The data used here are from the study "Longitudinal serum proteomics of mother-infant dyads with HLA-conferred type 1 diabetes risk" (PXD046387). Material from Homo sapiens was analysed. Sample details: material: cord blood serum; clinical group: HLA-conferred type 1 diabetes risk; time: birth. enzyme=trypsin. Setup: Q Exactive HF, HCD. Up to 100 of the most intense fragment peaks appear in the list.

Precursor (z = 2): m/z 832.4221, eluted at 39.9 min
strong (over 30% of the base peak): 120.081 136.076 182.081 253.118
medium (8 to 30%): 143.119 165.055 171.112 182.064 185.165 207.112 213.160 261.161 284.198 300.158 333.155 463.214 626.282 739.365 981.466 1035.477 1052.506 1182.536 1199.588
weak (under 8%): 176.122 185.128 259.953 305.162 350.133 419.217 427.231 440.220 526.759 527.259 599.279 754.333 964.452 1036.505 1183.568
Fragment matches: 182.08 y1 +Y, 253.12 y2 +A, 171.11 b2 +LG, 300.16 b3 +E, 463.21 b4 +Y, 626.28 b5 +Y, 739.37 b6 +L, 981.47 b8 +QN, 1052.51 b9 +A, 1035.48 b9-NH3, 1182.54 b10-NH3, 143.12 a2, 185.17 int. LV-CO, 213.16 int. LV, 261.16 int. FL, 284.20 int. LVA, 333.16 int. NAF, 350.13 int. GEY, 427.23 int. LQNA, 440.22 int. YYL, 120.08 immonium F, 136.08 immonium Y
Likeliest peptide: LGEYYLQNAFLVAY - 99%
Mass error: +0.2 ppm
Observed mass: 1662.830 Da
Stretches of unproven order: L1-G2, Q7-N8, F10-V12